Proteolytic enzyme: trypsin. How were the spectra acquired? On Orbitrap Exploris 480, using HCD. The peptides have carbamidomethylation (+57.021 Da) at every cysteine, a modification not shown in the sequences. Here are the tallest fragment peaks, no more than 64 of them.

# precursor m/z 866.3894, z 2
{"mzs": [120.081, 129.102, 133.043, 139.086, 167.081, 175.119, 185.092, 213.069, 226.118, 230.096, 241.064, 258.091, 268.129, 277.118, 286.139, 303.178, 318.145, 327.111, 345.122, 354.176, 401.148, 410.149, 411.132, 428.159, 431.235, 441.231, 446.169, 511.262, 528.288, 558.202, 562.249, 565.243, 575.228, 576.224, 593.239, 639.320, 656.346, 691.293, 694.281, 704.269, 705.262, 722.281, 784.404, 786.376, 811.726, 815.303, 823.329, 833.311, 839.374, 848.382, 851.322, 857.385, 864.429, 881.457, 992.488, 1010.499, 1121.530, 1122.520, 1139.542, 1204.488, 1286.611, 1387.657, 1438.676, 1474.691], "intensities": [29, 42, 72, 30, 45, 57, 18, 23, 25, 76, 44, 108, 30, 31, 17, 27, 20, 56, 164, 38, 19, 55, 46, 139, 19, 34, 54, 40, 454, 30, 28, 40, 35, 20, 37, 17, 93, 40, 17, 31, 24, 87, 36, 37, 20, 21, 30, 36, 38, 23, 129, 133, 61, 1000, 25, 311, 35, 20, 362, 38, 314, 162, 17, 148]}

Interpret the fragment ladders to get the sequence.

From precursor m/z 866.3894 and charge 2+, the neutral mass comes to 1730.764 Da.

The y-ion series, read from the C-terminus, with a start of 19.018 (water plus a proton):
y1 175.119: +156.101 = R
y2 303.178: +128.059 = Q
y3 431.235: +128.057 = Q
y4 528.288: +97.053 = P
y5 656.346: +128.058 = Q
y6 784.404: +128.058 = Q
y7 881.457: +97.053 = P
y8 1010.499: +129.042 = E
y9 1139.542: +129.043 = E
y10 1286.611: +147.069 = F
y11 1387.657: +101.046 = T
y12 1474.691: +87.034 = S
Spacing between the final y ion and MH+: 257.08 = a gap (could be C(+57.02) + P, in either order)

Take a proton (1.007) as the start and read the b series from the N-terminus:
b2 258.091: +257.084 = a gap (could be C(+57.02) + P, or E + Q, in either order)
b3 345.122: +87.031 = S
b4 446.169: +101.047 = T
b5 593.239: +147.070 = F
b6 722.281: +129.042 = E
b7 851.322: +129.041 = E
b 1204.488: +353.166 = a stretch that the mass alone does not identify

Partial sequence: [gap 257.084]STFEEPQQPQQR.

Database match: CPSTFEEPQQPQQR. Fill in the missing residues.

Gap 257.084 -> C(cam)P (257.083)
The peptide's calculated mass is 1730.768 Da.

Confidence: firm
Peaks accounted for: Imm-F 120.081 | a1 133.043 | internal-PS-H2O 167.081 | y1 175.119 | internal-PS 185.092 | internal-PQ 226.118 | a2 230.096 | b2 258.091 | internal-PST-H2O 268.129 | internal-FE 277.118 | internal-PST 286.139 | y2 303.178 | b3-H2O 327.111 | b3 345.122 | internal-PQQ 354.176 | b4-H2O 428.159 | y3 431.235 | y7++ 441.231 | b4 446.169 | y4-NH3 511.262 | y4 528.288 | internal-PSTFE 562.249 | a5 565.243 | b5-H2O 575.228 | b5 593.239 | y5-NH3 639.320 | y5 656.346 | internal-PSTFEE 691.293 | a6 694.281 | b6-H2O 704.269 | b6 722.281 | y6 784.404 | y13++ 786.376 | a7 823.329 | b7-H2O 833.311 | b7 851.322 | p-H2O++ 857.385 | y7-NH3 864.429 | y7 881.457 | y8-H2O 992.488 | y8 1010.499 | y9-H2O 1121.530 | y9-NH3 1122.520 | y9 1139.542 | b10 1204.488 | y10 1286.611 | y11 1387.657 | y12 1474.691